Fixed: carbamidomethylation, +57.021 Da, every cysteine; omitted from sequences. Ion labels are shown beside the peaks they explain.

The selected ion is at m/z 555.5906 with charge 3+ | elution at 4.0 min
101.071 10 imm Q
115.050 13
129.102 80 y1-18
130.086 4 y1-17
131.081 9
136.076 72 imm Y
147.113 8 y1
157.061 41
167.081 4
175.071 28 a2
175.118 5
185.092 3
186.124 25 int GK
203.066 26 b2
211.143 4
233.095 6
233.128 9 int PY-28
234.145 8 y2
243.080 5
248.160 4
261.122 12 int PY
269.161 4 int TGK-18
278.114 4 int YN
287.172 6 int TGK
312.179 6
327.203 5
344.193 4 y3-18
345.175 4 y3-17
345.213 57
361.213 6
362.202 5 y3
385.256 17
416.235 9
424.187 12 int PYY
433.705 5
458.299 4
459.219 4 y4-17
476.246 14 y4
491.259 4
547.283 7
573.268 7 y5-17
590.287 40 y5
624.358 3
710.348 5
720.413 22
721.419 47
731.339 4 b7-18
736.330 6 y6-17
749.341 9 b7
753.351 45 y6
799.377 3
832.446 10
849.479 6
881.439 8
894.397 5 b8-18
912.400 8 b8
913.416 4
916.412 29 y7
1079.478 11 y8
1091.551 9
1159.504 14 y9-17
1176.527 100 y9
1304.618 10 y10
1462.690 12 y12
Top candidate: SDTGKPYYYNNQSK, high
Molecular formula: C73H105N19O26
Calculated mass: 1663.7478 Da
Precursor error: +1.3 ppm
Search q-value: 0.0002
Observed mass: 1663.750 Da
Order taken from the database: S1-D2, T3-G4

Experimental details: Proteins were cut into peptides with trypsin. Spectrometer: Orbitrap Fusion Lumos.